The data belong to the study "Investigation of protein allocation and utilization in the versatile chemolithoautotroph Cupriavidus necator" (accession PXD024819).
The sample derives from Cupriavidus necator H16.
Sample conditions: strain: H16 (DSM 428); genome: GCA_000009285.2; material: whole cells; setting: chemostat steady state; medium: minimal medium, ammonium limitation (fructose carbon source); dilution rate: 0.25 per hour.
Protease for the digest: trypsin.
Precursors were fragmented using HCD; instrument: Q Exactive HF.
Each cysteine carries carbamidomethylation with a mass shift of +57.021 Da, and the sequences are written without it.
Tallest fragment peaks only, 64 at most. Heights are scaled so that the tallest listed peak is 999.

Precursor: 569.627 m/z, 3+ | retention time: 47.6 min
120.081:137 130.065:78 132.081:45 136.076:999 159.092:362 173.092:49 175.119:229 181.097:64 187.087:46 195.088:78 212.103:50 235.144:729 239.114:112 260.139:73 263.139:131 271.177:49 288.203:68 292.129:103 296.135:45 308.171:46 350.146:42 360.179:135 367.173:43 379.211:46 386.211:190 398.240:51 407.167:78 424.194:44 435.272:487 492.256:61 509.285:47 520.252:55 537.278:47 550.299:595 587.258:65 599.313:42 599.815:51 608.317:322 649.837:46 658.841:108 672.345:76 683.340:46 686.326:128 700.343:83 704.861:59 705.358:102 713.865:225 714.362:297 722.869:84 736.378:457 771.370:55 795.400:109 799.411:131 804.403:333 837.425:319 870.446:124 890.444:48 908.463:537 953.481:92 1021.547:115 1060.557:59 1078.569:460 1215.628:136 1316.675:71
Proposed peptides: {"VYQTHGIATWDFLR": "99%"}
Modifications: none | Explained intensity: 86% | Bond coverage: 13 of 13 | Source protein: ABC transporter substrate-binding protein (H16_A3003, Q0K7E2) | Taxon: Cupriavidus necator | Observed mass: 1705.859 Da
Peak assignments: immonium Y 136.08 | a2 235.14 | y4 550.30 | y7 908.46 | y3 435.27 | y9 1078.57 | y5 736.38 | immonium W 159.09 | y13(2+) 804.40 | y10(2+) 608.32 | y6 837.43 | y12-NH3(2+) 714.36 | y1 175.12 | y12-H2O(2+) 713.87 | immonium F 120.08 | y10 1215.63 | y5-NH3(2+) 360.18 | b7 799.41 | b2 263.14 | b6 686.33 | b8 870.45 | y8 1021.55 | TH internal 239.11 | y13-H2O(2+) 795.40 | y11(2+) 658.84 | YQ internal 292.13 | b9-H2O 953.48 | y12(2+) 722.87 | HG internal 195.09 | y11 1316.68 | y2 288.20 | y9-H2O 1060.56 | y10-H2O(2+)+i 599.82 | AT internal 173.09 | y2-NH3 271.18 | y7-H2O 890.44 | HGIA internal 379.21 | y11-H2O(2+) 649.84 | HGI internal 308.17 | THG internal 296.14 | QTHG internal 424.19 | QTH internal 367.17 | y10-H2O(2+) 599.31